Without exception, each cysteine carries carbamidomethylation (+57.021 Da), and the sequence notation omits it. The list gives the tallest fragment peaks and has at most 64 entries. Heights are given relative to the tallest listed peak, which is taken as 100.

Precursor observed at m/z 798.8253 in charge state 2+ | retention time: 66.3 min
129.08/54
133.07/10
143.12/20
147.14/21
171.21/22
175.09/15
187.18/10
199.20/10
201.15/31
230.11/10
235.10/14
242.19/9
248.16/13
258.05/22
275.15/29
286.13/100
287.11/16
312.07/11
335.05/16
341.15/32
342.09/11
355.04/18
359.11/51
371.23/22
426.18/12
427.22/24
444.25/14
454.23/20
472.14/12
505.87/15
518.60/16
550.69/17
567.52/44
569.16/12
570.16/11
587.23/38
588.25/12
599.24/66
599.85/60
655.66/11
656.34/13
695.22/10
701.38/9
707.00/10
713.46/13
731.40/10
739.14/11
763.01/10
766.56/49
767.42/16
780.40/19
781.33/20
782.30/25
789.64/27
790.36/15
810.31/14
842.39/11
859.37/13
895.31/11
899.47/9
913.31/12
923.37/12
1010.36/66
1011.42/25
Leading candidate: CPTIDPMSSSGECR [99%]
Chemical formula: C61H101N19O25S3; Calculated monoisotopic mass: 1595.6378 Da; Matched intensity: 32%; Observed mass: 1595.636 Da; Order not shown by the fragments: C1-P2, S9-E12
Identified fragments:
* 175.09 = y1
* 335.05 = y2
* 695.22 = y6
* 782.30 = y7
* 913.31 = y8
* 1010.36 = y9
* 505.87 = y9(2+)
* 258.05 = b2
* 359.11 = b3
* 472.14 = b4
* 587.23 = b5
* 895.31 = y8-H2O
* 341.15 = b3-H2O
* 454.23 = b4-H2O
* 569.16 = b5-H2O
* 133.07 = a1
* 230.11 = a2
* 444.25 = a4
* 656.34 = a6
* 588.25 = b5 iso1
* 1011.42 = y9 iso1

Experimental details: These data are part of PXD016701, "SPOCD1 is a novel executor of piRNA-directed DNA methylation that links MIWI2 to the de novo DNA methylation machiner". Sample organism: Mus musculus. Experimental condition: material: foetal testis; time: embryonic day 16.5; genotype: Spocd1 HA-tagged (Spocd1HA/+); treatment: benzonase; extract: anti-HA immunoprecipitation. Enzyme used for proteolysis: trypsin. Spectra were acquired by HCD fragmentation; the instrument was Orbitrap Fusion Lumos. Low-resolution MS/MS; allow 0.5 m/z on fragment masses.